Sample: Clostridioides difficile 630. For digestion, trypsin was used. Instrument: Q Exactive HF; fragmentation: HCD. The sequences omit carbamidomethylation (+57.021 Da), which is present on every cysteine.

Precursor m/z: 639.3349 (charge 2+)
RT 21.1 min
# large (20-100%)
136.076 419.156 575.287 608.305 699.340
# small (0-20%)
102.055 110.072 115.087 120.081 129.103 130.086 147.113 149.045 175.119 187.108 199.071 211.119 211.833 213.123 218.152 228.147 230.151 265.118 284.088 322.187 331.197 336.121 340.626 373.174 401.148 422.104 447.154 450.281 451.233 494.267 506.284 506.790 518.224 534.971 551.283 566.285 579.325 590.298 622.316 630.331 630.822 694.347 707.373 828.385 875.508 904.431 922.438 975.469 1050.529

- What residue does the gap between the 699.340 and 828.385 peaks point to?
  The spacing comes out at 129.045. That corresponds to glutamate (E), residue mass 129.043.

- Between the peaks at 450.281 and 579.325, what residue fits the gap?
  The distance between the peaks is 129.044, which fits the residue mass of glutamate (E), 129.043.

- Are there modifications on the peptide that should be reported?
  No, none.

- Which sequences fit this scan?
    ARENLDEFRK 99%

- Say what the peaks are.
  102.055 E immonium
120.081 F immonium
129.103 y1-H2O
130.086 y1-NH3
147.113 y1
211.119 b2-NH3
228.147 b2
450.281 y3
566.285 b9^2
579.325 y4
630.331 prec-H2O^2
630.822 prec-NH3^2
694.347 y5
699.340 b6
828.385 b7
975.469 b8
1050.529 y8

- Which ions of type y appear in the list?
  y1, y3, y4, y5 and y8.

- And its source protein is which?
  SpoOJ/ParA/ParB/repB family protein (CD630_09960, Q18AJ7), residues 69 to 78.

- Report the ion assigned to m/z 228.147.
  At m/z 228.147 the ion is b2, which denotes the first 2 residues (AR), charge 1+.

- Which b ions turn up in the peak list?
  b2, b6, b7, b8 and b9.